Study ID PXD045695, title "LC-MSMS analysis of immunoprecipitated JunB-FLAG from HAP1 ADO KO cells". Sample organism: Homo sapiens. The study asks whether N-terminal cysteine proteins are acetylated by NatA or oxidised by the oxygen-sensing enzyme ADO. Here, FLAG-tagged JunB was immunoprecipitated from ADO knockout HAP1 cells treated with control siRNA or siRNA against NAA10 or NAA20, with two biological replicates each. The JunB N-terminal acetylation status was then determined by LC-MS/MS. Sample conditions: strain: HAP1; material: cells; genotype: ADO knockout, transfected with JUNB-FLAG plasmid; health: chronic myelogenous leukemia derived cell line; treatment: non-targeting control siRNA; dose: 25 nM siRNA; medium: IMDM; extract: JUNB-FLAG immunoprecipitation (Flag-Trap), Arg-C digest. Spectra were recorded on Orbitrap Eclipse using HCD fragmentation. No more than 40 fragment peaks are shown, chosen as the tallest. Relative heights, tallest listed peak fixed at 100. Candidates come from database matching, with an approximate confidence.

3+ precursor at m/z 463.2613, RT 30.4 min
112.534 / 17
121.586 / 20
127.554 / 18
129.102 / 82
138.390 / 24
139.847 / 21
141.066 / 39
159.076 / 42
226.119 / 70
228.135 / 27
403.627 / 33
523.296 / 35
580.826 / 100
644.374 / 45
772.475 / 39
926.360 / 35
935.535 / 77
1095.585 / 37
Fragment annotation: 644.374 (y5), 772.475 (y6), 935.535 (y7), 580.826 (y9^2), 228.135 (b2), 523.296 (y8-18^2), 226.119 (internal QP)
First choice: VQPQYKLLNER 0.90
Modified residues: none
Chemical formula: C62H102N18O18
Error: +0.1 ppm
Cleavages seen: 4 of 10
Organism: Homo sapiens
Observed mass: 1386.762 Da
Order not shown by the fragments: V1-Q2, P3-Q4, L7-R11